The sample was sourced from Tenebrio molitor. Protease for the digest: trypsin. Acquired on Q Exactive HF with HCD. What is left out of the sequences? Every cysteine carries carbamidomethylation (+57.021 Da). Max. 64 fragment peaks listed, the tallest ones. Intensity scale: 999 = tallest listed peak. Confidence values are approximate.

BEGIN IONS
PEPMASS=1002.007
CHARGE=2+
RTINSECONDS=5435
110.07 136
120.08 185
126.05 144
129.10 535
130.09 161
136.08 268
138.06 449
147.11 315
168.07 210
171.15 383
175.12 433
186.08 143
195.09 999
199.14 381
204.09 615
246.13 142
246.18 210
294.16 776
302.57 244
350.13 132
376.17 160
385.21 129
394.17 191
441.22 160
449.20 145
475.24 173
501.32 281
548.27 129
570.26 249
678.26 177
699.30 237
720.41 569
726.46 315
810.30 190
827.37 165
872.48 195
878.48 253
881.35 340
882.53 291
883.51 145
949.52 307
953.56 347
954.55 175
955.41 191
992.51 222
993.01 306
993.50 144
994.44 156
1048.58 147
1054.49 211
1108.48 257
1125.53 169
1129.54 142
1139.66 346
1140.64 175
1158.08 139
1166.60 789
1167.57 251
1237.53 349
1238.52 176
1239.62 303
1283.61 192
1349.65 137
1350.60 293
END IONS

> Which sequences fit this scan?
GHVFEEQQVAGTPMFVVK (0.99)

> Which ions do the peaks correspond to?
b2+ (195.09), b3+ (294.16), y6+ (720.41), y1-H2O+ (129.10), y1+ (147.11), y9+ (949.52), p-H2O++ (993.01), y8+ (878.48), b5+ (570.26), b6+ (699.30), b9+ (1054.49), y2+ (246.18), b12+ (1283.61), b8+ (955.41), immonium F (120.08), internal PMFV (475.24), b10+ (1125.53), b7+ (827.37), y1-NH3+ (130.09), b4+ (441.22), internal PMF (376.17), y10+ (1048.58), p-NH3++ (993.50), immonium H (110.07)

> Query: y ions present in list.
y1, y2, y6, y8, y9 and y10.

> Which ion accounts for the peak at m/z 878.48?
The identity of the m/z 878.48 peak is y8+: the last 8 residues (GTPMFVVK), charge 1+.

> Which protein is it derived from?
Tr-type G domain-containing protein (GEV33_005008, A0A8J6HP27), residues 1322 to 1339.

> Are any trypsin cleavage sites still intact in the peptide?
No.